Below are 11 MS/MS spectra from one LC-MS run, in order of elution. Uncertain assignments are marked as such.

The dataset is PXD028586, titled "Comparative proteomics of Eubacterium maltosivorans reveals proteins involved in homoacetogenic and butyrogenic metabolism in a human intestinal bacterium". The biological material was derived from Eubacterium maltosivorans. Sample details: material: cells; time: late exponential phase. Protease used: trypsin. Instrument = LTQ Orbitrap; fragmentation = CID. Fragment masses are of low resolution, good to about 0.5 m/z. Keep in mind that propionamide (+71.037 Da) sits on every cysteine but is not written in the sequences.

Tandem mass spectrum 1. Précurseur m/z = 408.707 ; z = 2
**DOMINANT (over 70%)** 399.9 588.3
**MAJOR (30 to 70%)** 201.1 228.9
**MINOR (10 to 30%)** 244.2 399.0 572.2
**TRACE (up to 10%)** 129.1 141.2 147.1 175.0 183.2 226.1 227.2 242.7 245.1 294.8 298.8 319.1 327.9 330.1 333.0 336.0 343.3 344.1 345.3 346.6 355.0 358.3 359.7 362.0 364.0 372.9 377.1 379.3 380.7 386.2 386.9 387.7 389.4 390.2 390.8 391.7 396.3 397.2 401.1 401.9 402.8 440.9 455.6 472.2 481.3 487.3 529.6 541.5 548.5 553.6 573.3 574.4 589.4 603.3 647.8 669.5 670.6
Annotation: 244.2 y2 +PK; 358.3 y3 +N; 487.3 y4 +E; 588.3 y5 +T; 573.3 b5; 201.1 a2; 399.9 precursor-H2O^2; 574.4 b5 13C; 589.4 y5 13C
Top hit: DITENPK (confidence 0.75)
Observed mass: 815.399 Da

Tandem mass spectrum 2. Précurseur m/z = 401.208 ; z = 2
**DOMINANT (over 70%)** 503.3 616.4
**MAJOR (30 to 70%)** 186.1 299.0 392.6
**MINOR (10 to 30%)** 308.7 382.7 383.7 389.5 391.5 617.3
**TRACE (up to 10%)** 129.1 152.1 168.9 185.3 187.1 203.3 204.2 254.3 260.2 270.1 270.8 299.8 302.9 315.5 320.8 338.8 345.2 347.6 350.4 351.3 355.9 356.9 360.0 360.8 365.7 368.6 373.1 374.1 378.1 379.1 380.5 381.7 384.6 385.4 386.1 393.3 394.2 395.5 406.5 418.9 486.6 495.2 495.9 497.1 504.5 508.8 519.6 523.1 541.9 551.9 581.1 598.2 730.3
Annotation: 204.2 y2 +GK; 503.3 y5 +PSD; 616.4 y6 +L; 308.7 y6^2; 186.1 b2 +AN; 129.1 y1-H2O; 378.1 b4-H2O; 392.6 precursor-H2O^2; 504.5 y5 13C; 617.3 y6 13C
Top hit: ANLPSDGK (confidence 0.85)
Molecular formula: C33H56N10O13
Calculated mass: 800.4028 Da
Share of listed intensity explained: 55%
Observed mass: 800.401 Da

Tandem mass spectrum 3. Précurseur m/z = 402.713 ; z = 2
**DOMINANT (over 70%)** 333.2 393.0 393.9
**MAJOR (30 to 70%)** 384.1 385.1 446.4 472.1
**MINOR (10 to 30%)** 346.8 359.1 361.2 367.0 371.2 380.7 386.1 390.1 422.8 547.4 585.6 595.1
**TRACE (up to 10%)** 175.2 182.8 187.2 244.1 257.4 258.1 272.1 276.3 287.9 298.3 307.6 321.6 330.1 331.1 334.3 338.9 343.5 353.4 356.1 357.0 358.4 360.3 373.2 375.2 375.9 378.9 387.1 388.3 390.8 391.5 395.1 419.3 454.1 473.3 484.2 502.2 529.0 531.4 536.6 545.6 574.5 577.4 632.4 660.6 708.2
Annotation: 175.2 y1 +R; 276.3 y2 +T; 333.2 y3 +G; 446.4 y4 +L; 359.1 b4; 472.1 b5 +L; 258.1 y2-H2O; 454.1 b5-H2O; 331.1 a4 or y6^2; 473.3 b5 13C
Top hit: GSDVLGTR (confidence 0.85)
Molecular formula: C32H57N11O13
Calculated mass: 803.4137 Da
Share of listed intensity explained: 25%
Observed mass: 803.411 Da

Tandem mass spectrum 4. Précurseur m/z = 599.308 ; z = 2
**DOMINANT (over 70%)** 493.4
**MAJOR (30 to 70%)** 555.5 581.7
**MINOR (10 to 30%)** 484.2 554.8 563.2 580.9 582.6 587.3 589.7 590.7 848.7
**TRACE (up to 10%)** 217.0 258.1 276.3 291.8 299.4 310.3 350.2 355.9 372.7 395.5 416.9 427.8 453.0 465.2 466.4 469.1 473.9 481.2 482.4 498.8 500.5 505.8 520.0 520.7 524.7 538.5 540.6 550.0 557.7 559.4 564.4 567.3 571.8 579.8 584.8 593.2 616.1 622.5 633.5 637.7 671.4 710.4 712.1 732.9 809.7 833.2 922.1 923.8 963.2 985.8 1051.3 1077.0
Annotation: 276.3 y2 +EK; 848.7 y8; 985.8 y9 +H; 493.4 y9^2; 550.0 y10^2 +L; 590.7 precursor-H2O^2
Top hit: VLHDASLADEK (confidence 0.65)
Observed mass: 1196.601 Da

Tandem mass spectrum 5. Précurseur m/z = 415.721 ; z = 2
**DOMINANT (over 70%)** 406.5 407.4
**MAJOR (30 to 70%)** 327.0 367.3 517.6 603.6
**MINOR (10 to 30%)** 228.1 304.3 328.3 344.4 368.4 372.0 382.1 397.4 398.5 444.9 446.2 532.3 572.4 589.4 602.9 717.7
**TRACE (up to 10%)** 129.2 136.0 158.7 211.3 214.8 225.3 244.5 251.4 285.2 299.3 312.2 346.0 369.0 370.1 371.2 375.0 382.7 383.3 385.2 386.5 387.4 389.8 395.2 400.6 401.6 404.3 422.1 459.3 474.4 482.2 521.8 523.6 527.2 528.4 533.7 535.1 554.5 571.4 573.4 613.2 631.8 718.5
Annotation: 304.3 y2 +ER; 532.3 y4 +LD; 603.6 y5 +A; 717.7 y6 +N; 228.1 b2 +LN; 299.3 b3 +A; 211.3 b2-NH3; 395.2 b4-NH3; 406.5 precursor-H2O^2
Top hit: LNALDER (confidence 0.25)
Observed mass: 829.427 Da

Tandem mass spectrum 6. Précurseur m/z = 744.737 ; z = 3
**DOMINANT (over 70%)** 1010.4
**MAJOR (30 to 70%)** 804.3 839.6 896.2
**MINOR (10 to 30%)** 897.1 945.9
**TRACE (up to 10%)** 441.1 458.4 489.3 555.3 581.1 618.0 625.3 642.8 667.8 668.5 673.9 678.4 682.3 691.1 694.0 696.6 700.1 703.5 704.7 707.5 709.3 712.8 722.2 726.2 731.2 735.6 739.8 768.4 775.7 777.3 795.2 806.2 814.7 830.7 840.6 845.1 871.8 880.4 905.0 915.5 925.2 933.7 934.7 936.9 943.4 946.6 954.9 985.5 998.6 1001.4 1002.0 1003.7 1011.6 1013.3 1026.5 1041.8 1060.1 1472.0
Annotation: 489.3 y4; 703.5 y6 +VD; 804.3 y7 +T; 694.0 y12^2; 839.6 y15^2 +AGY; 896.2 y16^2 +I; 945.9 y17^2 +V; 1010.4 y18^2 +E; 673.9 y18^3; 441.1 b4; 682.3 b7 +IAG
Top hit: LVEVIAGYHTSQETVDTIKK selected as M+1 (confidence 0.90)
Molecular formula: C99H163N25O33
Calculated mass: 2230.1845 Da
Share of listed intensity explained: 58%
Observed mass: 2231.189 Da (M+1 peak)

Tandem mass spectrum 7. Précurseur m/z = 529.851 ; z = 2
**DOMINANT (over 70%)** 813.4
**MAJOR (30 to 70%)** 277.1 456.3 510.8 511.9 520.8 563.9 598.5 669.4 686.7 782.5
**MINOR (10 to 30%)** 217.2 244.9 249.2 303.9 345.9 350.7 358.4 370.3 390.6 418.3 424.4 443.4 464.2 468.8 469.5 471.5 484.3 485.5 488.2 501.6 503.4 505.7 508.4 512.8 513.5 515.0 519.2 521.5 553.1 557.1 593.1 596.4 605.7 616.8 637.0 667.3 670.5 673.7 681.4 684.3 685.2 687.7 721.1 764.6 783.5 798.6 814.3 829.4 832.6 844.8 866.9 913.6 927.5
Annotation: 598.5 y5; 669.4 y6 +A; 782.5 y7 +I; 277.1 b2 +YI; 370.3 y3-H2O; 249.2 a2; 520.8 precursor-H2O^2; 783.5 y7 13C
Top hit: YIIAPLKLK (confidence 0.65)
Observed mass: 1057.687 Da

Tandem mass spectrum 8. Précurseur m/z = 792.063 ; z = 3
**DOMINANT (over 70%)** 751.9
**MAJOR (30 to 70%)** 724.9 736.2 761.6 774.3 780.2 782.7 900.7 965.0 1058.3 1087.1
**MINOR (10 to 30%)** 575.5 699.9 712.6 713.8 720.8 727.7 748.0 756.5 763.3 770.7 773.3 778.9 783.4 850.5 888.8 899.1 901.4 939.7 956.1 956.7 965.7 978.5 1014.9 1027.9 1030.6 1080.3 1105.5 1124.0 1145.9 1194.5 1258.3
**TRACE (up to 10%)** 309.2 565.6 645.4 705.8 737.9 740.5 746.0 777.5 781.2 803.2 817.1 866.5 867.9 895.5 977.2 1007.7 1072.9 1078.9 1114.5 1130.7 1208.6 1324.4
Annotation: 712.6 y6; 736.2 y12^2; 900.7 y15^2 +TLD; 965.0 y16^2 +E; 1014.9 y17^2 +V; 1058.3 y18^2 +S; 705.8 y18^3; 1087.1 y19^2 +G; 724.9 y19^3; 763.3 y20^3 +D; 565.6 b11^2; 1007.7 b18^2; 1114.5 b20^2 +IT
Top hit: SDGSVETLDQPEKIYVDHITK (confidence 0.85)
Molecular formula: C103H164N26O38
Calculated mass: 2373.1700 Da
Share of listed intensity explained: 30%
Observed mass: 2373.167 Da

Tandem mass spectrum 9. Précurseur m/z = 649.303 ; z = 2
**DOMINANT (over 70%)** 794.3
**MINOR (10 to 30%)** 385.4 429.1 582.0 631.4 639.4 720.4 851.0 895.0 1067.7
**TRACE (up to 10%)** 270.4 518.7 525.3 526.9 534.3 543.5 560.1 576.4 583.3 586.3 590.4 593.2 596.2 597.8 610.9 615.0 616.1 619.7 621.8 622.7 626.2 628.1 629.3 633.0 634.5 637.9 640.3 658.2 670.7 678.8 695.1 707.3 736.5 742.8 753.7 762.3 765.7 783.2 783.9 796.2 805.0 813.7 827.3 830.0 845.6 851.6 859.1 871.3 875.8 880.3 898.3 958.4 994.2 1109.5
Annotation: 385.4 y3 +PIR; 543.5 y5 +GT; 1067.7 y9; 270.4 y2-H2O; 794.3 b7-H2O
Top hit: ETFDFDGTPIR (confidence 0.45)
Observed mass: 1296.591 Da

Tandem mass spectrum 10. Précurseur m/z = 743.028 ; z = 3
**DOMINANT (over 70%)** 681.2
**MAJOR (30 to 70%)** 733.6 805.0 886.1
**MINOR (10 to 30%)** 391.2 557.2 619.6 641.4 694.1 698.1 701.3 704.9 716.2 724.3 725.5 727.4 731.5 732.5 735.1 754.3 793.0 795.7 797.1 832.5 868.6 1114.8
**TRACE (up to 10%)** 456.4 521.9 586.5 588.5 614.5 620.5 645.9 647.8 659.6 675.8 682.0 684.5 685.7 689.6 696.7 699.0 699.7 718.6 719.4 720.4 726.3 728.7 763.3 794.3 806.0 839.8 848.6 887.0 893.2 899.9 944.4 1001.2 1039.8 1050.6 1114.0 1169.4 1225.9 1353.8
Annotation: 456.4 y4; 619.6 y5 +Y; 718.6 y6 +V; 832.5 y7 +N; 1114.8 y10 +PAN; 944.4 y16^2; 681.2 y18^3 +PG; 704.9 y19^3 +A; 614.5 b6; 727.4 b7 +L; 641.4 b12^2; 805.0 b15^2 +NNV; 886.1 b16^2 +Y; 689.6 b13-H2O^2; 620.5 y5 13C
Top hit: DAPGCVLRDDPANNVYPLAR (confidence 0.75)
Observed mass: 2226.062 Da

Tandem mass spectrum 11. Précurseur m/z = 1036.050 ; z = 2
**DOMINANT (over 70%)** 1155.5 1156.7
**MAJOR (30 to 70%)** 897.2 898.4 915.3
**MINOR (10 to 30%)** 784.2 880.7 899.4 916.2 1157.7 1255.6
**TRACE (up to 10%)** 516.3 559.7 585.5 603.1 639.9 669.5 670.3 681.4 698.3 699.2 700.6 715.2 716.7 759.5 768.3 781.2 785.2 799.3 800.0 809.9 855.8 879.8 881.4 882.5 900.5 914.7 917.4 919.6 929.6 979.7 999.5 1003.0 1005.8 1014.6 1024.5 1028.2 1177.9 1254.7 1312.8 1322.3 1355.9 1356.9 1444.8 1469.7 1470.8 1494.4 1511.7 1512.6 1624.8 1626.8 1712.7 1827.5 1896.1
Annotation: 759.5 y7; 1155.5 y11; 1254.7 y12 +V; 1355.9 y13 +T; 715.2 b6; 915.3 b8 +TV; 1511.7 b14; 1624.8 b15 +L; 1896.1 b18 +EAA; 698.3 b6-NH3; 897.2 b8-H2O; 898.4 b8-NH3; 899.4 b8-NH3 13C; 916.2 b8 13C
Top hit: INNMEITVPEGITVLEAAR selected as M+1 (confidence 0.90)
Molecular formula: C89H152N24O30S
Calculated mass: 2069.0827 Da
Share of listed intensity explained: 48%
Observed mass: 2070.085 Da (M+1 peak)